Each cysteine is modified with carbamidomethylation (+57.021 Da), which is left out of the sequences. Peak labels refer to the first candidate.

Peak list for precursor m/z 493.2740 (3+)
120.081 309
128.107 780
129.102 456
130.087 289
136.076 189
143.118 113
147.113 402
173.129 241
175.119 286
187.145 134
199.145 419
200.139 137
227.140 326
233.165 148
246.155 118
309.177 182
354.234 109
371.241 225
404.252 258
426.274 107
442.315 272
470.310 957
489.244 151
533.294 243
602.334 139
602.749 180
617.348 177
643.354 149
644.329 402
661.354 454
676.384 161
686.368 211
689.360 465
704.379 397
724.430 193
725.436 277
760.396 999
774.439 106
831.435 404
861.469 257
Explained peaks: 147.113 y(1), 404.252 y(4), 533.294 y(5), 661.354 y(6), 774.439 y(7), 861.469 y(8), 371.241 b(3), 470.310 b(4), 617.348 b(5), 309.177 b(5)^2, 704.379 b(6), 129.102 y(1)-H2O, 130.087 y(1)-NH3, 644.329 y(6)-NH3, 686.368 b(6)-H2O, 442.315 a(4), 676.384 a(6)
Hits: {"RLTVM[+15.9949]SLQESGLK": "99%"}
Calculated mass: 1476.7970 Da; Share of listed intensity explained: 46%; Cleavages seen: 8 of 12; Organism: Homo sapiens; Order taken from the database: R1-T3, S10-L12

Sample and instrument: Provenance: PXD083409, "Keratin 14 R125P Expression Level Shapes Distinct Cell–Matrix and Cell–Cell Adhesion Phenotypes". In terms of species, the sample is from Homo sapiens. Sample details: material: integrin adhesion complexes from keratinocytes; time: 72 h culture; extract: DTBP-crosslinked integrin adhesion complex isolation, in-gel trypsin digestion. Enzymatic digestion was performed using trypsin. The instrument used was Q Exactive HF.